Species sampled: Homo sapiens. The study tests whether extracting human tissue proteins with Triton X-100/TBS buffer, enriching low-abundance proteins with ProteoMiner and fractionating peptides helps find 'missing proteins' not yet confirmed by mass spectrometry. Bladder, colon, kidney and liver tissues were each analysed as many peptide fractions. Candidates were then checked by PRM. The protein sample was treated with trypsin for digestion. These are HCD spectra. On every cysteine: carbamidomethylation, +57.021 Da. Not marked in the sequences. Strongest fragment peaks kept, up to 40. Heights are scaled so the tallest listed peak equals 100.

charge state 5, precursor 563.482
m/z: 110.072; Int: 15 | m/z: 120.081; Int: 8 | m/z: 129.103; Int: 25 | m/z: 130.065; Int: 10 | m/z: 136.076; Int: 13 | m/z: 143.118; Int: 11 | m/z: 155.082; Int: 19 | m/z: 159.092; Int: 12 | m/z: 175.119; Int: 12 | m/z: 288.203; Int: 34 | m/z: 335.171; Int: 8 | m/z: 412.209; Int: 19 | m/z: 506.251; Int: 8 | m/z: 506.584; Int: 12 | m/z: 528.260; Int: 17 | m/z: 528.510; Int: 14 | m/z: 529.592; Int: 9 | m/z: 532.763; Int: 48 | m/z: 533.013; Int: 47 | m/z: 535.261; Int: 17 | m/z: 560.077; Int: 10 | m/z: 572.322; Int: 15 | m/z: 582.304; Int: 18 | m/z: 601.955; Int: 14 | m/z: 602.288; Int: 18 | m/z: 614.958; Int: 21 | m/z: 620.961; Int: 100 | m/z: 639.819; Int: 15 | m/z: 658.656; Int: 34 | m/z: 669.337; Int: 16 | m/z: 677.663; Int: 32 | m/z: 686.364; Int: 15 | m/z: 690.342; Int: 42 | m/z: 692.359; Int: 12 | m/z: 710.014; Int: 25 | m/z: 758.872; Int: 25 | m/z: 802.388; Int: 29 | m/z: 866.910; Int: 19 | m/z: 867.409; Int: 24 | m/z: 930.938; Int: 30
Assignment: KKWENPGLGAESHTDSLRN(deam)SSTEIR
Est. probability: 99%
Other contenders: -
Modifications: deamidation on N19; Chemical formula: C118H189N37O43; Monoisotopic mass: 2812.3740 Da; Taxon: Homo sapiens
Fragment matches:
m/z 175.119: y1
m/z 288.203: y2
m/z 692.359: y6
m/z 582.304: y10^2
m/z 639.819: y11^2
m/z 690.342: y12^2
m/z 758.872: y13^2
m/z 506.251: y13^3
m/z 802.388: y14^2
m/z 535.261: y14^3
m/z 866.910: y15^2
m/z 601.955: y16^3
m/z 930.938: y17^2
m/z 620.961: y17^3
m/z 658.656: y18^3
m/z 677.663: y19^3
m/z 710.014: y20^3
m/z 129.103: b2^2
m/z 572.322: b4
m/z 686.364: b5
m/z 669.337: b5-17
m/z 335.171: b5-17^2
m/z 412.209: b7-17^2
m/z 560.077: precursor-17^5
m/z 155.082: PG internal
m/z 110.072: imm(H)
m/z 159.092: imm(W)
m/z 506.584: y13^3 M+1
m/z 602.288: y16^3 M+1
m/z 867.409: y15^2 M+1